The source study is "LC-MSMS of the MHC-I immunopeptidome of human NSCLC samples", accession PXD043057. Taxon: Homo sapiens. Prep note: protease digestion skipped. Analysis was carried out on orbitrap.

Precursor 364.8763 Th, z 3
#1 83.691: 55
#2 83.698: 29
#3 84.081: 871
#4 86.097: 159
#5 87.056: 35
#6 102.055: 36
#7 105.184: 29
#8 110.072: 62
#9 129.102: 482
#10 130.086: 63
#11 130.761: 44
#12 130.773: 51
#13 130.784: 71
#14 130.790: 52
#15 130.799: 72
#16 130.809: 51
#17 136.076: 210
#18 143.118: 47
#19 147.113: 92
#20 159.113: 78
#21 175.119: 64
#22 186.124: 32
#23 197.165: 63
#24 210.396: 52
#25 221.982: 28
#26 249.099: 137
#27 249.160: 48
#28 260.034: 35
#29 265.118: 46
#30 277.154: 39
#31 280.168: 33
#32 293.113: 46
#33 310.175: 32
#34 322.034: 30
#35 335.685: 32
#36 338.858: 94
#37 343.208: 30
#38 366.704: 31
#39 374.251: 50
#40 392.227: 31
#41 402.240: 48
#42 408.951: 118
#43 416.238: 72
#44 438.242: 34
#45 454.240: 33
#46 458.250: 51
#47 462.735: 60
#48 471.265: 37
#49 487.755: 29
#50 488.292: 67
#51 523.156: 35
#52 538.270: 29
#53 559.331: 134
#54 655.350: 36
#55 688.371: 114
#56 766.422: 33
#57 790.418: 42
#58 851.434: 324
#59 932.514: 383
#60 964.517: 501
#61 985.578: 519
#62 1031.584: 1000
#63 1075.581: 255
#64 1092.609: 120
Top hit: KIYEANAKR - very high
Share of listed intensity explained: 37%; Bond coverage: 7 of 8; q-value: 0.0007; Protein's organism: Homo sapiens; Neutral mass: 1091.607 Da; Order not shown by the fragments: A7-K8
What each peak is:
84.081  imm. K-NH3
86.097  imm. L/I
87.056  imm. N
102.055  imm. E
136.076  imm. Y
175.119  y1
280.168  y5 2+
335.685  y6-H2O 2+
374.251  y3
471.265  y4-NH3
488.292  y4
559.331  y5
688.371  y6
851.434  y7
964.517  y8
1092.609  precursor